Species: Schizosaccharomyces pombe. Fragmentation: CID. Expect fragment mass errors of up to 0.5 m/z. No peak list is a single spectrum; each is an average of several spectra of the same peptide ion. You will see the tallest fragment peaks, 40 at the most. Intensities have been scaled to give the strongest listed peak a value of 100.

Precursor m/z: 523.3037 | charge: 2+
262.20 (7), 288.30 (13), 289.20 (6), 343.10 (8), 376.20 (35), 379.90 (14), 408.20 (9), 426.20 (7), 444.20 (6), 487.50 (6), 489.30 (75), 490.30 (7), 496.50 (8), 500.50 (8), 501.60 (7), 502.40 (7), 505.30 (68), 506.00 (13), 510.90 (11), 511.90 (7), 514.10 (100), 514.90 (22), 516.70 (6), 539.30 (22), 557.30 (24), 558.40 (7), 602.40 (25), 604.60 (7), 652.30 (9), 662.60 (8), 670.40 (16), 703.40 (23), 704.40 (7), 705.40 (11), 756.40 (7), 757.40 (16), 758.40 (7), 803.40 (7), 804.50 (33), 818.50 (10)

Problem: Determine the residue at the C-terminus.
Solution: Arginine, i.e. R.

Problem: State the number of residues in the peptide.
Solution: It has 10 residues.

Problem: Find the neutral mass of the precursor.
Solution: 1044.593 Da; that is (m/z − 1.00728) times 2.

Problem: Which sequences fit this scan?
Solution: AGITTILNSR
Probability correct: 99%

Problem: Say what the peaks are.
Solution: y2 262.20, y3 376.20, y4 489.30, y5 602.40, y6 703.40, y7 804.50, b4 343.10, b5 444.20, b6 557.30, b7 670.40, b5-H2O 426.20, b6-H2O 539.30, precursor-H2O++ 514.10, y4 isotope 490.30, b6 isotope 558.40, y6 isotope 704.40

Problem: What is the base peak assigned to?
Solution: m/z 514.10 is precursor-H2O++: the whole peptide after loss of water.

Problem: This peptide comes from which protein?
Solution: DNA replication licensing factor mcm5 (mcm5, P41389), residues 463 to 472.